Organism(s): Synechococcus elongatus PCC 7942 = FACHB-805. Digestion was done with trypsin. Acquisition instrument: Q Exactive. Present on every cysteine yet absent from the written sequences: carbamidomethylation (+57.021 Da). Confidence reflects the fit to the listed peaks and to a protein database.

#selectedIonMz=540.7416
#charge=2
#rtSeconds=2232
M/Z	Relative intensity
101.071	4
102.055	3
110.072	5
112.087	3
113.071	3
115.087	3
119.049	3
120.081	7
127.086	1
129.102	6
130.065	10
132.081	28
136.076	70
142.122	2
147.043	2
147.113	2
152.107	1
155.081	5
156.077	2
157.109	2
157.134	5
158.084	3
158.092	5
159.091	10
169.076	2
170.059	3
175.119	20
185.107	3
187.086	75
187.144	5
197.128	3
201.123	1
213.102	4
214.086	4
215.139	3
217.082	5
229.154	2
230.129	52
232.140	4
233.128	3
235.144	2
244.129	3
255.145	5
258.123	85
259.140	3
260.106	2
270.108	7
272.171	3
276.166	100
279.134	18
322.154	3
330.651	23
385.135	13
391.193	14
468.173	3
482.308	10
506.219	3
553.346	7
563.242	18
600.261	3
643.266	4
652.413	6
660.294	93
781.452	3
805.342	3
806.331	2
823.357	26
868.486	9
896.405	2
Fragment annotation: y1 +R at 175.119; y2 +T at 276.166; y3 +D at 391.193; y4 +D at 506.219; y5 +G at 563.242; y6 +P at 660.294; y6^2 at 330.651; y7 +Y at 823.357; b2 +AW at 258.123; y1-H2O at 157.109; y1-NH3 at 158.092; y2-NH3 at 259.140; y6-NH3 at 643.266; y7-H2O at 805.342; y7-NH3 at 806.331; a2 at 230.129; internal PG-CO at 127.086; internal PG at 155.081; internal DT at 217.082; internal PGD at 270.108; internal PGDD at 385.135; imm(R-NH3) at 112.087; imm(Y) at 136.076; imm(W) at 159.091
Proposed peptide: AWYPGDDTR
Chance of being right: 99%
Mods: none | Chemical formula: C48H65N13O16 | Calculated mass: 1079.4672 Da | Error: +1.3 ppm | Cleavages seen: 7 of 8 | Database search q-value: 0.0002 | Residues the ladder does not order: A1-W2